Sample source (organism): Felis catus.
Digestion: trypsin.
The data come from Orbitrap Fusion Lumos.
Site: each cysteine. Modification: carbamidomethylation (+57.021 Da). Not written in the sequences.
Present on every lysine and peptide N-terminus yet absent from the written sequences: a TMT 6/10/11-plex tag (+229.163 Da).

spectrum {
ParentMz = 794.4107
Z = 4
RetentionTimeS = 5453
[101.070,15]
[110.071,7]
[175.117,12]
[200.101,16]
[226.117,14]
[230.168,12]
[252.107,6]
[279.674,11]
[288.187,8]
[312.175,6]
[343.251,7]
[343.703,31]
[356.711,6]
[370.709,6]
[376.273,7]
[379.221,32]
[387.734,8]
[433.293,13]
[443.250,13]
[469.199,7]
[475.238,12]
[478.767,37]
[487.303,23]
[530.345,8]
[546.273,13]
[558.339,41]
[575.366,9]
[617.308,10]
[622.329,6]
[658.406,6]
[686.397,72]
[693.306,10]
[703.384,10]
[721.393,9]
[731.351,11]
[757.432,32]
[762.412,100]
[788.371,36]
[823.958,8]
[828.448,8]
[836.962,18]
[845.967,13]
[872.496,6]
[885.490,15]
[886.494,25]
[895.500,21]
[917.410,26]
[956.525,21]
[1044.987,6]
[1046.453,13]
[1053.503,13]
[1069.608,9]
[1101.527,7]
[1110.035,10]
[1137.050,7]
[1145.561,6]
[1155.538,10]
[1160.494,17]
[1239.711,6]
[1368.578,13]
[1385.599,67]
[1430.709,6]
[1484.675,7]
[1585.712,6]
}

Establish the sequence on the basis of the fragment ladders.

A precursor at m/z 794.4107 with charge 4+ means a neutral mass of 3173.614 Da.

y ions, from the C-terminus, starting at water plus a proton (19.018):
y1 175.117: +156.099 = R
y2 312.175: +137.058 = H
y3 475.238: +163.063 = Y
y4 546.273: +71.035 = A
y5 617.308: +71.035 = A
y6 731.351: +114.043 = N
y7 788.371: +57.020 = G
y8 917.410: +129.039 = E
y9 1046.453: +129.043 = E
y10 1160.494: +114.041 = N
y12 1385.599: +225.105 = tentatively P + Q, order unknown
y13 1484.675: +99.076 = V
y14 1585.712: +101.037 = T
From the end of the y ladder to the whole peptide (MH+): 1588.91 = an unresolved gap

b ladder (N-terminus first), start = proton (1.007):
b1 343.251: +342.244 = L/I with the terminal +229.16
b3 487.303: +144.052 = tentatively G + S, order unknown
b4 558.339: +71.036 = A
b5 686.397: +128.058 = Q
b6 757.432: +71.035 = A
b7 885.490: +128.058 = Q
b8 956.525: +71.035 = A
b9 1069.608: +113.083 = L/I
b11 1239.711: +170.103 = tentatively A + V, or G + L/I, order unknown

The complement of y 1585.712 lies 350.21 from b 1239.711: an unresolved gap

The steps fix L<144.052>AQAQAL<170.103><350.21>TV<225.105>NEEGNAAYHR, where a mass stands for residues that they leave open. I and L are not distinguished.

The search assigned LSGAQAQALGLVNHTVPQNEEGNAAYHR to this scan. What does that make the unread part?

Gap 144.052 -> SG (144.053)
Gap 170.103 -> GL (170.106)
Gap 350.21 -> VNH (350.170)
Gap 225.105 -> PQ (225.111)
Its calculated mass is 3173.617 Da, and the precursor gives 3173.614.

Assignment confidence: 99%
Interpreted peaks:
686.397  b(5)
1385.599  y(12)
558.339  b(4)
788.371  y(7)
757.432  b(6)
917.410  y(8)
886.494  b(16)-H2O^2+
487.303  b(3)
895.500  b(16)^2+
956.525  b(8)
836.962  b(15)-H2O^2+
1160.494  y(10)
200.101  internal AQ
885.490  b(7)
101.070  Q immonium
226.117  internal PQ
546.273  y(4)
1053.503  y(19)^2+
1046.453  y(9)
845.967  b(15)^2+
1368.578  y(12)-NH3
230.168  intact tag
475.238  y(3)
175.117  y(1)
731.351  y(6)
693.306  y(12)^2+
617.308  y(5)
1110.035  y(20)^2+
1069.608  b(9)
530.345  a(4)
343.251  b(1)
469.199  internal PQNE
1484.675  y(13)
110.071  H immonium
1137.050  y(21)-NH3^2+
1101.527  y(20)-NH3^2+
1585.712  y(14)
658.406  a(5)
1145.561  y(21)^2+
312.175  y(2)
1044.987  y(19)-NH3^2+
252.107  internal NH
1239.711  b(11)